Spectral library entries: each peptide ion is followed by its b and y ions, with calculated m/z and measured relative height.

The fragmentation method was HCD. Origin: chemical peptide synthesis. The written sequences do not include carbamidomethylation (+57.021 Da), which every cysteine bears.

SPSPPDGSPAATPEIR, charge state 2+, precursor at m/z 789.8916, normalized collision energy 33
175.119	3	y1
185.092	10	b2
272.124	3	b3
288.203	8	y2
369.177	2	b4
427.740	1	y8++
514.298	5	y4
605.807	7	y12++
615.346	3	y5
654.333	100	y13++
686.383	2	y6
697.849	3	y14++
725.310	2	b8
757.420	1	y7
854.473	18	y8
941.505	3	y9
998.527	8	y10
1113.553	4	y11
1210.606	17	y12
1307.659	5	y13
1394.691	5	y14

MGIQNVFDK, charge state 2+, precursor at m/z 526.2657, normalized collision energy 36
147.113	55	y1
189.069	74	b2
262.140	68	y2
302.153	19	b3
375.693	2	y6++
409.208	100	y3
430.212	4	b4
432.235	2	y7++
508.277	35	y4
544.255	3	b5
622.320	58	y5
643.323	4	b6
750.378	61	y6
863.462	16	y7
920.484	68	y8

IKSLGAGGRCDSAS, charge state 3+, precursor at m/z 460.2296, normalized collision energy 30
106.050	100	y1
177.087	13	y2
242.186	27	b2
285.684	2	b6++
329.218	12	b3
442.302	3	b4
499.324	4	b5
500.771	1	b10++
558.285	27	b11++
570.361	5	b6
601.801	39	b12++
637.320	22	b13++
752.299	1	y7
809.321	4	y8
937.379	2	y10

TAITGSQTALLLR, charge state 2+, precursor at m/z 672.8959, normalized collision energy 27
173.092	33	b2
175.119	6	y1
286.176	19	b3
288.203	8	y2
387.224	12	b4
401.287	10	y3
444.245	2	b5
514.371	7	y4
530.311	13	y10++
531.277	1	b6
585.408	10	y5
586.854	16	y11++
659.336	2	b7
686.456	18	y6
814.515	14	y7
831.421	1	b9
901.547	20	y8
958.568	71	y9
1059.616	100	y10
1172.700	12	y11